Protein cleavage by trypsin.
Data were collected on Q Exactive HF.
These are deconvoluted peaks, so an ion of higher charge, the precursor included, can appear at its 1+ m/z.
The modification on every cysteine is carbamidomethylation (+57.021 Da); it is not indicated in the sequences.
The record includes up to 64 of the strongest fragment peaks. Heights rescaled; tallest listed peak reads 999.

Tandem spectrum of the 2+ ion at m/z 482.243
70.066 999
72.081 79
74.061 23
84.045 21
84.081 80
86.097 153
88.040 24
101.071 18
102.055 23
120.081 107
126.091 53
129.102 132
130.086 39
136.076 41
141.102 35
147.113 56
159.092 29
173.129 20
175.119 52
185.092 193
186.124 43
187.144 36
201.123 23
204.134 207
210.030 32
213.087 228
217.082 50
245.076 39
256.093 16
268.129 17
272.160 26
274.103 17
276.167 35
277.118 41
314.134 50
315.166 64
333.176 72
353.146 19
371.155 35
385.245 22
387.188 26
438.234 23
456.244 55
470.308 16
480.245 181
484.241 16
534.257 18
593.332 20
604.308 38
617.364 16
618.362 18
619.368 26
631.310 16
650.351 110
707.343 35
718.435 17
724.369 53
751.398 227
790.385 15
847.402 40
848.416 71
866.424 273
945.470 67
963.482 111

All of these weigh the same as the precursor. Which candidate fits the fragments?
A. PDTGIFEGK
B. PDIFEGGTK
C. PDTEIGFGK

A. How many b and y ions match? 13 for A, 4 for B and 7 for C.

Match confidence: 0.99
Peak assignments: immonium P (70.07), y8 (866.42), b2 (213.09), y7 (751.40), y2 (204.13), a2 (185.09), y4 (480.25), immonium L/I (86.10), y1-H2O (129.10), precursor (963.48), y6 (650.35), immonium F (120.08), immonium K-NH3 (84.08), y3 (333.18), y8-H2O (848.42), y3-H2O (315.17), y1 (147.11), a5 (456.24), b3 (314.13), internal DT (217.08), y2-H2O (186.12), internal FE (277.12), y1-NH3 (130.09), b4 (371.16), internal TGI (272.16), internal DTGI (387.19), immonium D (88.04), immonium E (102.06), immonium T (74.06), immonium E-H2O (84.05), y5 (593.33), b4-H2O (353.15), internal DTG (274.10), internal DTG-H2O (256.09), b5 (484.24), b6 (631.31)